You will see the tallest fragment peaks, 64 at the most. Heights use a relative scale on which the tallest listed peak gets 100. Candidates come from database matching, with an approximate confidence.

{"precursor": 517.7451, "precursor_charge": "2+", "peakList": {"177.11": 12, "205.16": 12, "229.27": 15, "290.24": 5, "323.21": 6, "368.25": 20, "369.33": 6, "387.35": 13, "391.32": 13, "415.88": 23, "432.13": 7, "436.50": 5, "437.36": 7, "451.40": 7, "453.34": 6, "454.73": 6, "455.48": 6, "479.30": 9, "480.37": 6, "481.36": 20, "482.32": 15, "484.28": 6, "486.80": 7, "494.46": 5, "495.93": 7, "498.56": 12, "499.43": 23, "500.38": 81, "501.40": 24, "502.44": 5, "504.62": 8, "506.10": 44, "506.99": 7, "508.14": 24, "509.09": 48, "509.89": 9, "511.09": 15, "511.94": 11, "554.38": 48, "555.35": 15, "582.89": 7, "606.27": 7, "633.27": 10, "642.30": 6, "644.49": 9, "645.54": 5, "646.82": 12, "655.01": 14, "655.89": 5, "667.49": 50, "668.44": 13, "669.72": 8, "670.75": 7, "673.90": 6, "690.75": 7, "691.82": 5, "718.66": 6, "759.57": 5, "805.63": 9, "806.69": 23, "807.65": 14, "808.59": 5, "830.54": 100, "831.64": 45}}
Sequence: GFYLYDEK 0.99
PTMs: none
Chemical formula: C50H67N9O15
Monoisotopic mass: 1033.4757 Da
Error: -0.0 ppm
Share of listed intensity explained: 44%
Backbone bonds with an ion: 5 of 7
Fragment ions: {"205.16": "b2", "368.25": "b3", "369.33": "b3 M+1", "391.32": "y3", "415.88": "y6++", "453.34": "a4", "481.36": "b4", "509.09": "parent-H2O++", "554.38": "y4", "555.35": "y4 M+1", "644.49": "b5", "667.49": "y5", "668.44": "y5 M+1", "759.57": "b6", "830.54": "y6", "831.64": "y6 M+1"}

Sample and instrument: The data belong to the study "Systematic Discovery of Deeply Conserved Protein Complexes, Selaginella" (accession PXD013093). The sample is from Selaginella moellendorffii. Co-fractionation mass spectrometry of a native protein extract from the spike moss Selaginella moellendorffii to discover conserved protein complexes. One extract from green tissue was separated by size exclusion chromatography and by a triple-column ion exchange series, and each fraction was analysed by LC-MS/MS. Sample conditions: run type: fraction series; material: green tissue; extract: native protein extract, size exclusion chromatography; fraction: SEC fraction 06. The proteins underwent trypsin digestion. Spectra from Orbitrap Fusion Lumos. Fragment m/z values are accurate only to about 0.5.